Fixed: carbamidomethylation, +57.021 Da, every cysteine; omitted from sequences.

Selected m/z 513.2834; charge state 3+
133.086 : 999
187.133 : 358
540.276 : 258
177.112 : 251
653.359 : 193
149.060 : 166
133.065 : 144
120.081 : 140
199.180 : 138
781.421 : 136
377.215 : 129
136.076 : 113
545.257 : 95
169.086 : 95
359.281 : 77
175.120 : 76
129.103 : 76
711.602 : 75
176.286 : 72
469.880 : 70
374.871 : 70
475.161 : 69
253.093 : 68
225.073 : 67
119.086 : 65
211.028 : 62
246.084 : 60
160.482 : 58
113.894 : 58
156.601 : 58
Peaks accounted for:
175.120  y(1)
377.215  y(3)
540.276  y(4)
653.359  y(5)
781.421  y(6)
545.257  b(5)
136.076  Y immonium
Best match: SSIQELVQLYTTR
Confidence in the match: probable
Modified residues: none
Molecular formula: C67H112N18O23
Theoretical neutral mass: 1536.8148 Da
Precursor error: +8.8 ppm
Matched intensity: 23%
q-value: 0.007
Source protein: Importin alpha re-exporter (CSE1, P33307)
Location: 264-276
Neutral mass: 1536.828 Da
Residues whose order the peaks leave open: S1-E5, L6-V7

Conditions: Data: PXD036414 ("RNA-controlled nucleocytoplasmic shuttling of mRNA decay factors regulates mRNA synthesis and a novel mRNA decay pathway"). The sample material stems from Saccharomyces cerevisiae. The study asks how nucleocytoplasmic shuttling of the yeast mRNA decay factor Xrn1, imported by the karyopherin Kap120 through two nuclear localization sequences, controls mRNA synthesis and decay. Proteomics runs profile the interactome of FLAG-tagged Xrn1 purified from yeast. Sample conditions: treatment: anti-FLAG pull-down (bait Xrn1-FLAG); extract: SDS-PAGE in-gel tryptic digest. Proteins were proteolysed with trypsin. Setup: Q Exactive, HCD.